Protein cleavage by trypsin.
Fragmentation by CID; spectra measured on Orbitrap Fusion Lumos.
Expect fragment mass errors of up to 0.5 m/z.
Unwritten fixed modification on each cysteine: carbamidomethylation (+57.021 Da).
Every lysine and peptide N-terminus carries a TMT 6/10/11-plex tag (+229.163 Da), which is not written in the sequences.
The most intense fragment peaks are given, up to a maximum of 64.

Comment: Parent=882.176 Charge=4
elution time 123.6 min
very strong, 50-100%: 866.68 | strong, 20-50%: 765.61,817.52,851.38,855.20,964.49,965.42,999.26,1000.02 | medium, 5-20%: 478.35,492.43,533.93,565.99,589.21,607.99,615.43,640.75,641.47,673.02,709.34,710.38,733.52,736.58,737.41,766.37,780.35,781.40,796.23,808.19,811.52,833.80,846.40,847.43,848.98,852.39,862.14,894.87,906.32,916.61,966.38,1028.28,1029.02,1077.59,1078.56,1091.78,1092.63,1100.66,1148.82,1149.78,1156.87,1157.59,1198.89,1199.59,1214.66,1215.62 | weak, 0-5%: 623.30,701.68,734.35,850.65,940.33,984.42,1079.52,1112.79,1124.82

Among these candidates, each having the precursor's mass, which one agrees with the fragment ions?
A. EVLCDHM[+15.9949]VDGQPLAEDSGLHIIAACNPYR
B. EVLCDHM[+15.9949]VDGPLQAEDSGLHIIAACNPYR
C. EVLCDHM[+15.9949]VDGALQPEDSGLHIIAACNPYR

EVLCDHM[+15.9949]VDGQPLAEDSGLHIIAACNPYR (A).

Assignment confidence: 0.99
Identified fragments: 709.34 y5; 780.35 y6; 851.38 y7; 964.49 y8; 1077.59 y9; 1214.66 y10; 607.99 y10^2; 736.58 y13^2; 999.26 y18^2; 1091.78 y20^2; 1198.89 y22^2; 846.40 b5; 492.43 b6^2; 565.99 b7^2; 615.43 b8^2; 673.02 b9^2; 765.61 b11^2; 1028.28 b16^2; 1156.87 b19^2; 817.52 b20^3; 847.43 b5+i; 852.39 y7+i; 965.42 y8+i; 1078.56 y9+i